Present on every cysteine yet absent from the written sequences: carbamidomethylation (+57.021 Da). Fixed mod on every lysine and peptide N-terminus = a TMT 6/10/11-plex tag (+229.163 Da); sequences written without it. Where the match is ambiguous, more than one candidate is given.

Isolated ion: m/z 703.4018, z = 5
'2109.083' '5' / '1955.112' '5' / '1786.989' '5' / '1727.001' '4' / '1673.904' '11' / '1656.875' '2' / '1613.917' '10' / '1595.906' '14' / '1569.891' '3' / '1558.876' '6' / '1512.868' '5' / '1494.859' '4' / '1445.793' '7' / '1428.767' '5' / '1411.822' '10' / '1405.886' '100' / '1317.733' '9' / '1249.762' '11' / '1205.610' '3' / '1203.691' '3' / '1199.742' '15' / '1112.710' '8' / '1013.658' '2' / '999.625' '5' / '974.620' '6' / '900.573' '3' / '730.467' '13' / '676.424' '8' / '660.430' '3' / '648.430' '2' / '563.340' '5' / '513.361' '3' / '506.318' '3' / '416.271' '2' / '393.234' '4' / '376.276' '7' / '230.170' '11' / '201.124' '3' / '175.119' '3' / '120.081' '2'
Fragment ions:
1199.742 b7
1595.906 b11-H2O
1673.904 y12
230.170 tag ion
1411.822 b9
1613.917 b11
1317.733 y9
1112.710 b6
1445.793 y10
376.276 y1
1558.876 y11
974.620 y6
1428.767 y10-NH3
1786.989 y13
999.625 b5
1955.112 b14
1512.868 b10
1494.859 b10-H2O
1727.001 b12
201.124 int(IS)
1203.691 y8
1656.875 y12-NH3
416.271 b2
Peptide call: SVPKEISPDTTLLDLQNNDISELRK
P(correct): 0.99
Alternative assignments: none close
Calculated mass: 3511.9706 Da
Precursor mass error: +0.6 ppm
Share of listed intensity explained: 47%
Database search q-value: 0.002
Protein match: Biglycan (BGN, P21810)
Position in protein: 83-107
Species: Homo sapiens

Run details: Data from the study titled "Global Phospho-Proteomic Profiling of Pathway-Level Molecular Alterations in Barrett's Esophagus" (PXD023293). Species of origin: Homo sapiens. Proteins were subjected to digestion with trypsin. Spectrometer: Q Exactive HF-X. Fragments with a clear isotope pattern were recalculated as singly charged ions.